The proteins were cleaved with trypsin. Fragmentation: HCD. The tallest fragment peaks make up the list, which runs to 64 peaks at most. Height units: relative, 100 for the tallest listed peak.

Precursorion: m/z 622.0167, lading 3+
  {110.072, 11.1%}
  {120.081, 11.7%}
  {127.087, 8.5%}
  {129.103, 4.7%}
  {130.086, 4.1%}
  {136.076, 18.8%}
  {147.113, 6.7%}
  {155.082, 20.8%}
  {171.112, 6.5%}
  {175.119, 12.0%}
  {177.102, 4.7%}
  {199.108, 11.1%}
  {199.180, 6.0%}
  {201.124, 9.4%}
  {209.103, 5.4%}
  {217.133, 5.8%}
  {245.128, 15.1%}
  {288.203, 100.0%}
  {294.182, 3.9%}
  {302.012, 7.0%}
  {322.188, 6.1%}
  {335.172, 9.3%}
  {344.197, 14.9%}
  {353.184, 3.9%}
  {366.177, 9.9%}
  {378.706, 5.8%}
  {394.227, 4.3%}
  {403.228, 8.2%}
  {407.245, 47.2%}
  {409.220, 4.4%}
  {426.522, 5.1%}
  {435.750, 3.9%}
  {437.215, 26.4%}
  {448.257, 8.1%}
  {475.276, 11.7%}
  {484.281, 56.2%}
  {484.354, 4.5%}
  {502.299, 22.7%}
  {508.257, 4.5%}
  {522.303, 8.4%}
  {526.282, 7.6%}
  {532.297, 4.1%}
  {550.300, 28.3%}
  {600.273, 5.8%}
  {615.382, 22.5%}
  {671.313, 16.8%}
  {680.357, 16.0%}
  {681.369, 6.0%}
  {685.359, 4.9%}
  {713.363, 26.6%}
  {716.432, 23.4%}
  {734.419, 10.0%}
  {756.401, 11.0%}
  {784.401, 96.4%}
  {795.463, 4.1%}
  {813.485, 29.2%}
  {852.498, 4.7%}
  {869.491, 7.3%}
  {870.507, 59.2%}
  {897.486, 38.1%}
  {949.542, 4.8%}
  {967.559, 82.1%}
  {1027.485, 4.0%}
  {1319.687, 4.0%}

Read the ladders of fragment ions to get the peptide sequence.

Precursor m/z = 622.0167, charge = 3+, neutral mass = 1863.028 Da.

The y series is read from the C-terminus and starts from water plus a proton (19.018):
y1 175.119: +156.101 = R
y2 288.203: +113.084 = L/I
y3 403.228: +115.025 = D
y4 502.299: +99.071 = V
y5 615.382: +113.083 = L/I
y6 716.432: +101.050 = T
y7 813.485: +97.053 = P
y8 870.507: +57.022 = G
y9 967.559: +97.052 = P
Delta (MH+ - last y): 896.48 = unidentified residues

b series | from N-terminus | start H+ (1.007):
b(n) 366.177: +365.170 = unidentified residues
b(n) 437.215: +71.038 = A
b(n) 550.300: +113.085 = L/I
b(n) 713.363: +163.063 = Y
b(n) 784.401: +71.038 = A
b(n) 897.486: +113.085 = L/I

Reading, N- to C-terminus: [365.170]ALYALPGPTLVDLR (unresolved stretches are given as masses). Read L as L or I.

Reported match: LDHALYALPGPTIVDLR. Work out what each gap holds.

The gap of 365.170 is LDH, calculated 365.170.
Its calculated mass is 1863.025 Da, and the precursor gives 1863.028.

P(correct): 99%
Assignments:
175.119 → y1 +R
288.203 → y2 +L
403.228 → y3 +D
502.299 → y4 +V
615.382 → y5 +I
716.432 → y6 +T
813.485 → y7 +P
407.245 → y7++
870.507 → y8 +G
435.750 → y8++
967.559 → y9 +P
484.281 → y9++
366.177 → b3 +LDH
437.215 → b4 +A
550.300 → b5 +L
713.363 → b6 +Y
784.401 → b7 +A
897.486 → b8 +L
526.282 → b10++ +PG
852.498 → y8-H2O
949.542 → y9-H2O
475.276 → y9-H2O++
201.124 → a2
409.220 → a4
522.303 → a5
756.401 → a7
869.491 → a8
127.087 → internal PG-CO
155.082 → internal PG
171.112 → internal PT-CO
199.108 → internal PT
209.103 → internal HA
322.188 → internal HAL
353.184 → internal PGPT
110.072 → immonium H
136.076 → immonium Y